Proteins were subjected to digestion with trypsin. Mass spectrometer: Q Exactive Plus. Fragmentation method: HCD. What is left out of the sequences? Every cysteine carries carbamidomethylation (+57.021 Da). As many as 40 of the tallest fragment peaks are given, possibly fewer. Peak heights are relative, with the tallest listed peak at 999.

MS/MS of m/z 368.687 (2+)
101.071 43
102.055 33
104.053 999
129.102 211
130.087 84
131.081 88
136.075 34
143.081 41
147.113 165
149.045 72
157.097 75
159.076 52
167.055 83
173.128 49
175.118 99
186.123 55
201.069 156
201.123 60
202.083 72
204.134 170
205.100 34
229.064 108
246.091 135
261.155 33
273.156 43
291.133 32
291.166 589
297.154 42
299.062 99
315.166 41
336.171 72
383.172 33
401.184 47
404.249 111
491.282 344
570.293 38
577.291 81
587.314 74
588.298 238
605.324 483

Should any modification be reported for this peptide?
None.

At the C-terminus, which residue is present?
Lysine, K.

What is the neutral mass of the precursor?
The m/z less the proton mass (1.00728), all multiplied by 2, is 735.359 Da.

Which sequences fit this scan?
MNSISGK
Estimated confidence: confident, 99%

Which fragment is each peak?
104.05 -> Imm-M | 129.10 -> y(1)-18 | 130.09 -> y(1)-17 | 147.11 -> y(1) | 173.13 -> internal SI-28 | 186.12 -> y(2)-18 | 201.12 -> internal SI | 202.08 -> internal NS | 204.13 -> y(2) | 229.06 -> b(2)-17 | 246.09 -> b(2) | 273.16 -> y(3)-18 | 291.17 -> y(3) | 297.15 -> internal NSI-18 | 315.17 -> internal NSI | 404.25 -> y(4) | 491.28 -> y(5) | 587.31 -> y(6)-18 | 588.30 -> y(6)-17 | 605.32 -> y(6)

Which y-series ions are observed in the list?
y1, y2, y3, y4, y5 and y6.